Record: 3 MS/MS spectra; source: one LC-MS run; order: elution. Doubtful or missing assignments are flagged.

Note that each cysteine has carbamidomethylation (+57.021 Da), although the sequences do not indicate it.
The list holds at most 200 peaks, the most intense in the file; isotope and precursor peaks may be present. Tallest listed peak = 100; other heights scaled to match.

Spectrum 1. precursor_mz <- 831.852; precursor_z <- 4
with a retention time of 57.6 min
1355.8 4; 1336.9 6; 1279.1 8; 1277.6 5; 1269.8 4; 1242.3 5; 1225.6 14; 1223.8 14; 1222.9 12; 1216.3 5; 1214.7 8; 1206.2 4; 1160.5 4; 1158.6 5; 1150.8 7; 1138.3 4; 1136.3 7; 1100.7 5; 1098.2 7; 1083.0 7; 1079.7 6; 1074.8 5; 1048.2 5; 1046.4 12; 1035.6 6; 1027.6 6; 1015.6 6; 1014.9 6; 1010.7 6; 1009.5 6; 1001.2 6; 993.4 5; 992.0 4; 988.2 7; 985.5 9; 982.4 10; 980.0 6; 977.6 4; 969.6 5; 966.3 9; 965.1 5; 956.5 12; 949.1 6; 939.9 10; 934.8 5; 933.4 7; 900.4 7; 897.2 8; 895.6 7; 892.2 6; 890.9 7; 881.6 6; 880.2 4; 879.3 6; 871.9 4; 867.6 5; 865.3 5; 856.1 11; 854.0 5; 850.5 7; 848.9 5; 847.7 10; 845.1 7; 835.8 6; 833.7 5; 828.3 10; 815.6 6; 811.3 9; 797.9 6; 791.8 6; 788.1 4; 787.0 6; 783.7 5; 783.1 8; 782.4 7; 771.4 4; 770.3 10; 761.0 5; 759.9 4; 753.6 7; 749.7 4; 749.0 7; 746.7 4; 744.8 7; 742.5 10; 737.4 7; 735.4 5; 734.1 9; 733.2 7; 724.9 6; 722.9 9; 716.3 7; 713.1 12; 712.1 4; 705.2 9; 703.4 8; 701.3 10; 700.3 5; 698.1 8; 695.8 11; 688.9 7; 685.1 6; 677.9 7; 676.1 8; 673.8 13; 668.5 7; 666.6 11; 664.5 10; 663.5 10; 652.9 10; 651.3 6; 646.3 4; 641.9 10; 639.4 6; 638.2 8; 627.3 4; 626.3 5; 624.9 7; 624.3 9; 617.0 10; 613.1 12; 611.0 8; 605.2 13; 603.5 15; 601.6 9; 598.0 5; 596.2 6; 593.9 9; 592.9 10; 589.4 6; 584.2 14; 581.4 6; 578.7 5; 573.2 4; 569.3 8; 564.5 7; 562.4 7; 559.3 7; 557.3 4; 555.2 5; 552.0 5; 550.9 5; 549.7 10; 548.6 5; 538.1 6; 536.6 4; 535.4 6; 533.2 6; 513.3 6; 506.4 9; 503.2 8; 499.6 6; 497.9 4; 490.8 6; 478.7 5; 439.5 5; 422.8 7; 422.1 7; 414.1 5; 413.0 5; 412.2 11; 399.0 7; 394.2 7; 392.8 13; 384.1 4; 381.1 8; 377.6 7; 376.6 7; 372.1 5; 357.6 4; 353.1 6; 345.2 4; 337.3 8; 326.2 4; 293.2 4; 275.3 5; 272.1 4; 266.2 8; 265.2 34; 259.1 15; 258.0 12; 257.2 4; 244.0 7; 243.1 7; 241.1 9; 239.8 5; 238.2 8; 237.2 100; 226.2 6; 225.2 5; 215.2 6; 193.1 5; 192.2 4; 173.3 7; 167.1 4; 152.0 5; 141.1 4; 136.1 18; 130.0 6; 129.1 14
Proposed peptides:
1. TYEEIEQNEHNEEGNGQES[+79.9663]AQDEATHKK, probable
Cleavages seen: 8 of 27
Protein's organism: Saccharomyces cerevisiae
Peak annotations:
m/z 412.2: y3 +HKK
m/z 513.3: y4 +T
m/z 584.2: y5 +A
m/z 713.1: y6 +E
m/z 828.3: y7 +D
m/z 956.5: y8 +Q
m/z 897.2: y23^3
m/z 265.2: b2 +TY
m/z 258.0: y2-NH3
m/z 1225.6: y11-H3PO4
m/z 856.1: y16-H3PO4^2
m/z 237.2: a2
m/z 136.1: imm Y

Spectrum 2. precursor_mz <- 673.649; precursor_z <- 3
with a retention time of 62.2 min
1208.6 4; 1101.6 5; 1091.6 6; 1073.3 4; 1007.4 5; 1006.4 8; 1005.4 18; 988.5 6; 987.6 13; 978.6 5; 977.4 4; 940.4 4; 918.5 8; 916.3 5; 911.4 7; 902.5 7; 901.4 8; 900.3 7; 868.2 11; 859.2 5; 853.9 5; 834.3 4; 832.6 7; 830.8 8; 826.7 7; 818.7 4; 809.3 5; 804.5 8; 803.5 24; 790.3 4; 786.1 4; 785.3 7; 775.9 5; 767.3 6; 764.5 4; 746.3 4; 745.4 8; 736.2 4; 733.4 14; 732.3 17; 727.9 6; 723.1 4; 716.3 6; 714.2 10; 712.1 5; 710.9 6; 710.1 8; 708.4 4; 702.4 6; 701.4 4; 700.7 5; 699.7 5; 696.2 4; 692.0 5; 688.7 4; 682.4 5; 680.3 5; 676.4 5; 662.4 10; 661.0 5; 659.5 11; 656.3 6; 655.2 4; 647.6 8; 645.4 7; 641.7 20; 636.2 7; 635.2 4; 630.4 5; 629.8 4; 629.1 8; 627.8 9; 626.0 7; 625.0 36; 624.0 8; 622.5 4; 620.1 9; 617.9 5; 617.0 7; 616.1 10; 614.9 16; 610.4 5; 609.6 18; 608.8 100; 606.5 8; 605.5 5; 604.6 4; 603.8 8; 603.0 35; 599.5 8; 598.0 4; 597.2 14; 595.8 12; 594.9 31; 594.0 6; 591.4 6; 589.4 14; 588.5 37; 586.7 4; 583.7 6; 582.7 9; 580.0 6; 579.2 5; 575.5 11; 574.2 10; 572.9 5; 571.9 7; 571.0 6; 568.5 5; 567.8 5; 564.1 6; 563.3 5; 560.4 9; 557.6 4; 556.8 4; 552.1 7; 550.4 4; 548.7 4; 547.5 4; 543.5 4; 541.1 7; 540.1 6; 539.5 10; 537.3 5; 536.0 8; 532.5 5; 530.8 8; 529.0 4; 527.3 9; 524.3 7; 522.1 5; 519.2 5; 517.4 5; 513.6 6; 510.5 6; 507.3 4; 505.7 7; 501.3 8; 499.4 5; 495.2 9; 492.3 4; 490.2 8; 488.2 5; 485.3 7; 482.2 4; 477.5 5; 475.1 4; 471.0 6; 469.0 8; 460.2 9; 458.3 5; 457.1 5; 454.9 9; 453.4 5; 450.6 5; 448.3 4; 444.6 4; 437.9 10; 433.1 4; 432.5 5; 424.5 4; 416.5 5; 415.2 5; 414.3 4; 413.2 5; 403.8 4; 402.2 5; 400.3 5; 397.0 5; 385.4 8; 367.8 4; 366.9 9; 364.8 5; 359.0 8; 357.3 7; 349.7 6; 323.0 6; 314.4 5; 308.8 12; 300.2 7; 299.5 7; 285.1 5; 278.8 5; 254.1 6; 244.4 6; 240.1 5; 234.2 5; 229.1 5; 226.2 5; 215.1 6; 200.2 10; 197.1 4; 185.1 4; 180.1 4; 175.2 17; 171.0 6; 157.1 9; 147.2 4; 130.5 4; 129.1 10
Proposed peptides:
1. RVSGSTAGDSSIASSSS[+79.9663]NLR, likely
2. RVSGSTAGDSSIASSS[+79.9663]SNLR, unlikely
3. RVSGSTAGDSSIASS[+79.9663]SSNLR, unlikely
Protein's organism: Saccharomyces cerevisiae
Peak annotations for the leading candidate:
m/z 175.2: y1 +R
m/z 901.4: y8
m/z 594.9: y11^2 +SSI
m/z 400.3: b4
m/z 588.5: b6 +ST
m/z 659.5: b7 +A
m/z 918.5: b10 +GDS
m/z 1005.4: b11 +S
m/z 645.4: y6-H3PO4
m/z 732.3: y7-H3PO4
m/z 366.9: y7-H3PO4^2
m/z 987.6: b11-H2O
m/z 803.5: y8-H3PO4 or a9
m/z 589.4: b6 iso1
m/z 988.5: b11-H2O iso1
m/z 1006.4: b11 iso1

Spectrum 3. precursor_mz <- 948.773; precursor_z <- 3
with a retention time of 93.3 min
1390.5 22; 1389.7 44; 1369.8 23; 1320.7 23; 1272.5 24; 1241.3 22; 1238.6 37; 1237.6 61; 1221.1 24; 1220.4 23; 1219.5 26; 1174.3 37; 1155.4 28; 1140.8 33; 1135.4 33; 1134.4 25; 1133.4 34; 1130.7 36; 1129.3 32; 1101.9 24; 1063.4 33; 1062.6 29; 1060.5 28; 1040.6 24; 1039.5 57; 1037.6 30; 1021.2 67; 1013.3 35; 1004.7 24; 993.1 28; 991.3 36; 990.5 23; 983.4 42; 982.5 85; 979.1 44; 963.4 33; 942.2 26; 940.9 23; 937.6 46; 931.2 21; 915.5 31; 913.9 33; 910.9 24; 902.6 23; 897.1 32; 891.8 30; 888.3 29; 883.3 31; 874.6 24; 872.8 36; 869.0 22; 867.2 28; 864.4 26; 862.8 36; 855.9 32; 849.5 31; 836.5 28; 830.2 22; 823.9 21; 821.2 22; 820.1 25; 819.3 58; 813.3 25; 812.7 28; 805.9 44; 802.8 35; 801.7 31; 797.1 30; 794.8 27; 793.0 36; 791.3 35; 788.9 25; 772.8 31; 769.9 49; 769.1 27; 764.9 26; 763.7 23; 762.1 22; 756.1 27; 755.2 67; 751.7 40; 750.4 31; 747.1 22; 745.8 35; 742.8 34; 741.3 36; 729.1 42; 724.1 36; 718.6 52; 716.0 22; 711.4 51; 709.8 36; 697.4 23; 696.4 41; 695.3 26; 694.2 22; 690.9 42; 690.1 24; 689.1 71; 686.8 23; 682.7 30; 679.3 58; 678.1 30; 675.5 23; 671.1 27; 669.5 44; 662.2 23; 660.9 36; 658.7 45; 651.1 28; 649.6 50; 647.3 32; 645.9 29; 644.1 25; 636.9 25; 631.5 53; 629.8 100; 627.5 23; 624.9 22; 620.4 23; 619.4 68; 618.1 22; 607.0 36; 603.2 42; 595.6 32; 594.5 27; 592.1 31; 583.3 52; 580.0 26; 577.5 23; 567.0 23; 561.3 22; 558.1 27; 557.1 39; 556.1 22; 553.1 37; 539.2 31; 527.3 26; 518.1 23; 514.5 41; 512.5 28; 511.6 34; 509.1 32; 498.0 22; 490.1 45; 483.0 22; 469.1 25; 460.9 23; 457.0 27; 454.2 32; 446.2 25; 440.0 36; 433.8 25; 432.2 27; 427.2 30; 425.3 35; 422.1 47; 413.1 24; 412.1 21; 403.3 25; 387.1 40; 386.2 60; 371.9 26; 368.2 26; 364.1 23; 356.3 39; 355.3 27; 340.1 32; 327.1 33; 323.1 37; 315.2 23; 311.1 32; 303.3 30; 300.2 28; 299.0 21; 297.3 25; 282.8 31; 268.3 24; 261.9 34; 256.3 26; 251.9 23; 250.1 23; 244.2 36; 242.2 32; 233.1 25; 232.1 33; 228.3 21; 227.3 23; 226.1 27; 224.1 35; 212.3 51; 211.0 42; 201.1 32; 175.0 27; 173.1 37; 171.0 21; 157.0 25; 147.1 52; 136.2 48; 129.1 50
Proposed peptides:
1. LNSAAAAAAAAAS[+79.9663]PSNSTPTGYTAEQQSR, possible
2. LNS[+79.9663]AAAAAAAAASPSNSTPTGYTAEQQSR, unlikely
3. LNSAAAAAAAAASPSNST[+79.9663]PTGYTAEQQSR, unlikely
Protein's organism: Saccharomyces cerevisiae
Peak annotations for the leading candidate:
m/z 175.0: y1 +R
m/z 518.1: y4 +QQS
m/z 647.3: y5 +E
m/z 819.3: y7 +TA
m/z 982.5: y8 +Y
m/z 1039.5: y9 +G
m/z 1237.6: y11 +PT
m/z 862.8: y16^2
m/z 315.2: b3 +LNS
m/z 386.2: b4 +A
m/z 741.3: b9
m/z 1320.7: y12-H2O
m/z 368.2: b4-H2O
m/z 136.2: imm Y
m/z 983.4: y8 iso1
m/z 1040.6: y9 iso1
m/z 1238.6: y11 iso1

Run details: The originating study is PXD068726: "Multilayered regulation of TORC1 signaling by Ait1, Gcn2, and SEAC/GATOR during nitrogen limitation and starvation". Sample organism: Saccharomyces cerevisiae. Enzyme: trypsin. Instrument of acquisition: Orbitrap Fusion Lumos. The fragment scans are low resolution (about ±0.5 m/z).